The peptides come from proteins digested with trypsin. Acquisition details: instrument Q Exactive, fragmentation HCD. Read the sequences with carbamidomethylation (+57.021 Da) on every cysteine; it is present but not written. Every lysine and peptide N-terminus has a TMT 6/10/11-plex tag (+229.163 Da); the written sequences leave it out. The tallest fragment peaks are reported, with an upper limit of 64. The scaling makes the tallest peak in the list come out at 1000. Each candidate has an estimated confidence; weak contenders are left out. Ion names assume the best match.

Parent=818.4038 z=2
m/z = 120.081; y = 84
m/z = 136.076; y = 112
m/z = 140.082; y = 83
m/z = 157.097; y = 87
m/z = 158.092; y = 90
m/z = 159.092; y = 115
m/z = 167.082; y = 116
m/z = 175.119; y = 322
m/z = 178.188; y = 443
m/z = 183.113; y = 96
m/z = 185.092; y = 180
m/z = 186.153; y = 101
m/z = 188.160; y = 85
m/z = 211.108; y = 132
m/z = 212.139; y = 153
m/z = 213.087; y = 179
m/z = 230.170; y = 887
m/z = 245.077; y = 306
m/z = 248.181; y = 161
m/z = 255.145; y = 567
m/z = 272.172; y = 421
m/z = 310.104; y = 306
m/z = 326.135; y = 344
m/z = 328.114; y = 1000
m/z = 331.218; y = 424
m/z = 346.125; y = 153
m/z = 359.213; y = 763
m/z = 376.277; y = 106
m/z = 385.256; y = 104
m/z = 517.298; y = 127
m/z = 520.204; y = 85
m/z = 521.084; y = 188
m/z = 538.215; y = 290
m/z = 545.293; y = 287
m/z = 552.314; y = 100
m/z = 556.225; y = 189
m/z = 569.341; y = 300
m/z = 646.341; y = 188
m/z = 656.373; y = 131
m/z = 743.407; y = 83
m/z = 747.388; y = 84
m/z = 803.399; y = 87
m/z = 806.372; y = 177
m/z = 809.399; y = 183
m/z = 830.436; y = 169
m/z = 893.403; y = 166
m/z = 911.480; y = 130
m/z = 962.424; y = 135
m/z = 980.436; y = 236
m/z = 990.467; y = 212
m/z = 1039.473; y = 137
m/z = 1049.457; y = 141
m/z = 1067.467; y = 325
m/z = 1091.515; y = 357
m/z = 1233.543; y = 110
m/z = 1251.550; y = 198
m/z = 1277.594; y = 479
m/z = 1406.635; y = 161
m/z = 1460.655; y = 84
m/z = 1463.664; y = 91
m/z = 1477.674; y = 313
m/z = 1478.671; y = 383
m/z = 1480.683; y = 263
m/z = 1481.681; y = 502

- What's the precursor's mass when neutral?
  It comes to 1634.793 Da, via (m/z − 1.00728) × 2.

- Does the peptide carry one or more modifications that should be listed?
  No.

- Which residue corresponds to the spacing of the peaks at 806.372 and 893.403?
  Here the gap is 87.031, a match for serine (S) with its residue mass of 87.032.

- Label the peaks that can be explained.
  internal SP-CO = 157.097, y1-NH3 = 158.092, Imm-W = 159.092, internal SP-H2O = 167.082, y1 = 175.119, internal SP = 185.092, tag ion = 230.170, y2-NH3 = 255.145, y2 = 272.172, a1 = 331.218, b1 = 359.213, y3 = 385.256, a2 = 517.298, b2 = 545.293, y5-NH3 = 552.314, y5 = 569.341, b3 = 646.341, y6 = 656.373, y7 = 743.407, b4 = 806.372, precursor-H2O^2 = 809.399, y8 = 830.436, b5 = 893.403, b6-H2O = 962.424, b6 = 980.436, y9 = 990.467, a7 = 1039.473, b7-H2O = 1049.457, b7 = 1067.467, y10 = 1091.515, b9-H2O = 1233.543, b9 = 1251.550, y11 = 1277.594

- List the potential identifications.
  1. EWTCSSSPSLPR | 0.99

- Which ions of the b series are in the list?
  b1, b2, b3, b4, b5, b6, b7 and b9.

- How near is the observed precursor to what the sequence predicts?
  Computed m/z 818.4035, giving +0.3 ppm error.

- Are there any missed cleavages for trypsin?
  Missed cleavages: none.

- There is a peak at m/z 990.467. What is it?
  m/z 990.467 is identified as y9, representing the last 9 residues (CSSSPSLPR), charge 1+.